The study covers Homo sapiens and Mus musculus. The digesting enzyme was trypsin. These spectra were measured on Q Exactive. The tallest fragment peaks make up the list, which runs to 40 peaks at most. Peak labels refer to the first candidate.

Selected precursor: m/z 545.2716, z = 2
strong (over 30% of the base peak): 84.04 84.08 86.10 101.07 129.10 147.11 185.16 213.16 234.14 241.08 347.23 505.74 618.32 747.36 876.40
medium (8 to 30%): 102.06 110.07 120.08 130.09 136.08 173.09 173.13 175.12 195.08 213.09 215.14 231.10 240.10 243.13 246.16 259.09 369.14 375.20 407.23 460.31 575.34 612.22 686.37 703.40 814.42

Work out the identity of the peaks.
147.11 is y1 +K, 234.14 is y2 +S, 347.23 is y3 +L, 460.31 is y4 +I, 575.34 is y5 +D, 703.40 is y6 +Q, 259.09 is b2 +EE, 129.10 is y1-H2O, 130.09 is y1-NH3, 686.37 is y6-NH3, 814.42 is y7-NH3, 407.23 is y7-H2O++, 241.08 is b2-H2O, 369.14 is b3-H2O, 612.22 is b5-H2O, 102.06 is a1, 231.10 is a2, 84.04 is immonium E-H2O, 84.08 is immonium K-NH3, 86.10 is immonium L/I, 101.07 is immonium Q

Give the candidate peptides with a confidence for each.
EEQQDILSK (confidence 90%)
Probable co-eluting peptide: VLEEGSVEAR/2 at m/z 544.78, with 175.12 is y1, 213.16 is b2, 246.16 is y2, 375.20 is y3, 618.32 is y6, 747.36 is y7, 876.40 is y8